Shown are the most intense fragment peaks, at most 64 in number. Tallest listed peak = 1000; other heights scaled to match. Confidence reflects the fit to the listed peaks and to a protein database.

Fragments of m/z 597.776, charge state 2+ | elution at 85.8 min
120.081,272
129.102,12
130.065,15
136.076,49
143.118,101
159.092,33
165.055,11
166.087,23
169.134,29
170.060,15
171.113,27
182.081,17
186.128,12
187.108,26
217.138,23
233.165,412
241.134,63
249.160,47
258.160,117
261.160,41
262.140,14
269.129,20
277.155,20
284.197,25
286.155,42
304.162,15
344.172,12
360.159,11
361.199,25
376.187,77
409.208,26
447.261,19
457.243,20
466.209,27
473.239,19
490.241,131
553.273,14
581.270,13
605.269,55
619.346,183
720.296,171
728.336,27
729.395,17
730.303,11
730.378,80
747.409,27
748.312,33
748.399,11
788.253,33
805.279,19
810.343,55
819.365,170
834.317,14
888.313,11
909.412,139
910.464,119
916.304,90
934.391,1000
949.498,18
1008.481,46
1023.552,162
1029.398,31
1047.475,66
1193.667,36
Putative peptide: FIDVDDERW
How sure: 99%
Next best: n/a
Mods: none; Formula: C54H75N13O18; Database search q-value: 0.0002; Protein's organism: Homo sapiens; Measured neutral mass: 1193.537 Da; Stretches of unproven order: R8-W9
Peak labels: 120.081 immonium F; 159.092 immonium W; 233.165 a2+; 261.160 b2+; 344.172 y2-NH3+; 361.199 y2+; 376.187 b3+; 457.243 b4-H2O+; 490.241 y3+; 605.269 y4+; 720.296 y5+; 819.365 y6+; 934.391 y7+; 1047.475 y8+
Likely also present: AVLYQPLFDK/2 at m/z 597.33, with 171.113 b2+; 262.140 y2+; 284.197 b3+; 409.208 y3+; 447.261 b4+; 619.346 y5+; 747.409 y6+; 910.464 y7+; 1023.552 y8+

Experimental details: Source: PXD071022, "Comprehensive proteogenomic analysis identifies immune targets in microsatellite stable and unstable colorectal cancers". This sample is of Homo sapiens origin. Sample conditions: material: primary tumor tissue (colon); clinical group: gastrointestinal stromal tumor; extract: HLA class I peptides (W6/32 immunoprecipitation). Which protease was used? None; the peptides were measured undigested. For these measurements the instrument was Orbitrap Ascend.